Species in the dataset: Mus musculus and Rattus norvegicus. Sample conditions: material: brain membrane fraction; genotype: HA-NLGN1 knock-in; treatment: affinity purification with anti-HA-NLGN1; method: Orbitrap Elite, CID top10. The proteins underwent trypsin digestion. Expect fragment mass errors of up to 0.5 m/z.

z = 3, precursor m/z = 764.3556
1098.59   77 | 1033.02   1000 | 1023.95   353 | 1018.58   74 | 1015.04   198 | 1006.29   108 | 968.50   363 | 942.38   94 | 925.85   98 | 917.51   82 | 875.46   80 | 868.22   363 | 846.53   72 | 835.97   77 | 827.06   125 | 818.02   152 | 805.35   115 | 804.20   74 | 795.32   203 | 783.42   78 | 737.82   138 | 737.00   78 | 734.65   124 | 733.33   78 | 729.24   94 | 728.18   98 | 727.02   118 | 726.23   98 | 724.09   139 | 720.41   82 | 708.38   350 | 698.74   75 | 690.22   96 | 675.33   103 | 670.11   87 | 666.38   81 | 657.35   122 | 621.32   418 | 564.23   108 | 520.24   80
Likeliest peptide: LLEGEDAHLSSS[Dehydrated]QFSSGSQSSR, probability 25%; LLEGEDAHLSS[Dehydrated]SQFSSGSQSSR, probability 25%; LLEGEDAHLS[Dehydrated]SSQFSSGSQSSR, probability 25%; LLEGED[Dehydrated]AHLSSSQFSSGSQSSR, probability 5%
Annotated peaks (first sequence): y(5) 564.23 | y(6) 621.32 | b(6) or y(13)²⁺ 657.35 | b(13)-H2O²⁺ 666.38 | b(13)²⁺ 675.33 | y(7)-H2O 690.22 | y(7) 708.38 | y(21)³⁺ 727.02 | b(15)-H2O²⁺ 783.42 | y(8) 795.32 | y(16)²⁺ 818.02 | b(16)-H2O²⁺ 827.06 | b(16)²⁺ 835.97 | y(17)²⁺ 875.46 | y(9) 942.38 | y(19)²⁺ 968.50 | y(20)-H2O²⁺ 1023.95 | y(20)²⁺ 1033.02